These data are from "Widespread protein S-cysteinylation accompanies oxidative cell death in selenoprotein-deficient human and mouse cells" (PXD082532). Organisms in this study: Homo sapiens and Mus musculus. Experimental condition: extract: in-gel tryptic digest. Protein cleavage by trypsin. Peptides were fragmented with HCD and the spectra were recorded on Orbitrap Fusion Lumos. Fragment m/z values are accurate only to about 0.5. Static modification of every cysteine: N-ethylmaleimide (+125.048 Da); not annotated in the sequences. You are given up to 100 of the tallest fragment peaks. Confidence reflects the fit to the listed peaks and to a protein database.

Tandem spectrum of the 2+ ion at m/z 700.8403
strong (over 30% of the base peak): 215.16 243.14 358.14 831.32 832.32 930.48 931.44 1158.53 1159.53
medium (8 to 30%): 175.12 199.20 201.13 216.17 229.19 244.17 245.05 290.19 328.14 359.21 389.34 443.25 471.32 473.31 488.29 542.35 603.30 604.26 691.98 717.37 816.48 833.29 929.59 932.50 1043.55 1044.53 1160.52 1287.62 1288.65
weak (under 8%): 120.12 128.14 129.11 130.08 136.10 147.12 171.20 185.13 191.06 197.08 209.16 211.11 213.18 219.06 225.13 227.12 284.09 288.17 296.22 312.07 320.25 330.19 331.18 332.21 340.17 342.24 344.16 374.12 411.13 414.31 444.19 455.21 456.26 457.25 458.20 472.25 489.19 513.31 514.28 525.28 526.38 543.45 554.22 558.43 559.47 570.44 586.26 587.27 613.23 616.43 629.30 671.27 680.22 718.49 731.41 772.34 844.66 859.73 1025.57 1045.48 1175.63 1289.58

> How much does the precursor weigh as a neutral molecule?
A neutral mass of 1399.666 Da follows from (m/z − 1.00728) × 2.

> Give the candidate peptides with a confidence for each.
LEDLVCDVVDR
Probability: 0.99

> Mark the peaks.
175.12 y1; 290.19 y2; 389.34 y3; 488.29 y4; 603.30 y5; 831.32 y6; 930.48 y7; 1043.55 y8; 1158.53 y9; 1287.62 y10; 243.14 b2; 358.14 b3; 471.32 b4; 570.44 b5; 586.26 y5-NH3; 1025.57 y8-H2O; 225.13 b2-H2O; 340.17 b3-H2O; 215.16 a2; 330.19 a3; 443.25 a4; 542.35 a5; 691.98 parent-H2O²⁺; 359.21 b3 M+1; 489.19 y4 M+1; 832.32 y6 M+1; 931.44 y7 M+1; 1159.53 y9 M+1; 1288.65 y10 M+1

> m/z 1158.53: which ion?
The identity of the m/z 1158.53 peak is y9: the last 9 residues (DLVCDVVDR), charge 1+.